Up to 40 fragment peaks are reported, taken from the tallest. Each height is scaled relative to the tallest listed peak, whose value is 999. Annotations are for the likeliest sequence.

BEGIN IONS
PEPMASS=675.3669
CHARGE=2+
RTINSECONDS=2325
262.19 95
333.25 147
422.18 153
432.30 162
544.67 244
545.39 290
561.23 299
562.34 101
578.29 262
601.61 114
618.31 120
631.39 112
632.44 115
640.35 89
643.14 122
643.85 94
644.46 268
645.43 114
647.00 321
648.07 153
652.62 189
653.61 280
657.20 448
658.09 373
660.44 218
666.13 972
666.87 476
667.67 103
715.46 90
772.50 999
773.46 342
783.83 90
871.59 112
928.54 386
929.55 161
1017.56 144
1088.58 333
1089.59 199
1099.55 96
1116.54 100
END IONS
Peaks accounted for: 333.25 is y3 +VSK; 432.30 is y4 +V; 545.39 is y5 +L; 644.46 is y6 +V; 715.46 is y7 +A; 772.50 is y8 +G; 871.59 is y9 +V; 928.54 is y10 +G; 1088.58 is y11 +C[Carbamidomethyl]; 262.19 is b2 +FN; 422.18 is b3 +C[Carbamidomethyl]; 578.29 is b5 +GV; 1017.56 is b10; 1116.54 is b11 +V; 561.23 is b5-NH3; 618.31 is b6-NH3; 1099.55 is b11-NH3; 666.13 is p-H2O(2+); 562.34 is b5-NH3 isotope; 645.43 is y6 isotope; 773.46 is y8 isotope; 929.55 is y10 isotope; 1089.59 is y11 isotope
Possible identities:
- FNC[Carbamidomethyl]GVGAVLVVSK 99%
PTMs: carbamidomethylation on C3
Calculated monoisotopic mass: 1348.7173 Da
Precursor error: +1.4 ppm
Share of listed intensity explained: 63%
Bond coverage: 10 of 12
Observed mass: 1348.719 Da
Cleavage: one end was not made by the enzyme
Residues whose order the peaks leave open: F1-N2, S12-K13

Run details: Which instrument and fragmentation? Orbitrap Fusion ETD and CID. Low-resolution MS/MS; allow 0.5 m/z on fragment masses. The peptides are synthetic standards.